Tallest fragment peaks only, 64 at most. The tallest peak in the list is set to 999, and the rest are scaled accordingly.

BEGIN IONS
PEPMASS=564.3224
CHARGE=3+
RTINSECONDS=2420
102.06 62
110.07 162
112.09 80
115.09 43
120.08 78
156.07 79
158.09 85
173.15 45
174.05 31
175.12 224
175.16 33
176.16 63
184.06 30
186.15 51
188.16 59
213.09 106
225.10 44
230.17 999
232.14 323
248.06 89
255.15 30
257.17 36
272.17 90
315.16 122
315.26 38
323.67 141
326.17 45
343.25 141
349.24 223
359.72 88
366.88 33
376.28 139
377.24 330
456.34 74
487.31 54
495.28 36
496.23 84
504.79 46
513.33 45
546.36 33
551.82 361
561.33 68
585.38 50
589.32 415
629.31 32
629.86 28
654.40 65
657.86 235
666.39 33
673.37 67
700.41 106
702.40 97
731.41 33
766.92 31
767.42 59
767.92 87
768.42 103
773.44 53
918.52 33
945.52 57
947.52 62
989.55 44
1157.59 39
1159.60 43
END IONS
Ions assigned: 175.12 = y1, 232.14 = y2, 359.72 = y4^2+, 918.52 = y6, 989.55 = y7, 495.28 = y7^2+, 551.82 = y8^2+, 657.86 = y10^2+, 377.24 = b1, 589.32 = b3, 702.40 = b4, 773.44 = b5, 158.09 = y1-NH3, 349.24 = a1, 561.33 = a3, 213.09 = internal PD, 326.17 = internal PDL, 487.31 = internal EK(tmt), 673.37 = internal EK(tmt)EG, 102.06 = imm(E), 112.09 = imm(R-NH3), 120.08 = imm(F), 230.17 = cleaved tag
Assignment: (tmt)-FPDLAAEK(tmt)EGR
Certainty: 99%
Other possibilities: -
Backbone bonds with an ion: 7 of 10; Protein match: Coiled-coil domain-containing protein 25 (Ccdc25, Q78PG9); Protein's organism: Mus musculus; Observed mass: 1689.945 Da; Order taken from the database: P2-D3, A6-E7, K8-E9

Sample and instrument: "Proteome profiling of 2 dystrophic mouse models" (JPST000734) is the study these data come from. Species of origin: Mus musculus. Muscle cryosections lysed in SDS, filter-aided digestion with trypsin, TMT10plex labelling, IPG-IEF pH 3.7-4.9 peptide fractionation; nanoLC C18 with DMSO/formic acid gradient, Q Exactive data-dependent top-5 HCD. Experimental condition: strain: C57BL/6 background; material: tibialis anterior muscle; health: mixed: healthy and Duchenne muscular dystrophy models; multiplexed genotypes: wild type, mdx, mdx52 (3 mice each); fraction: IEF fraction 63. Proteolysis: trypsin. Spectra were recorded on Q Exactive using HCD fragmentation.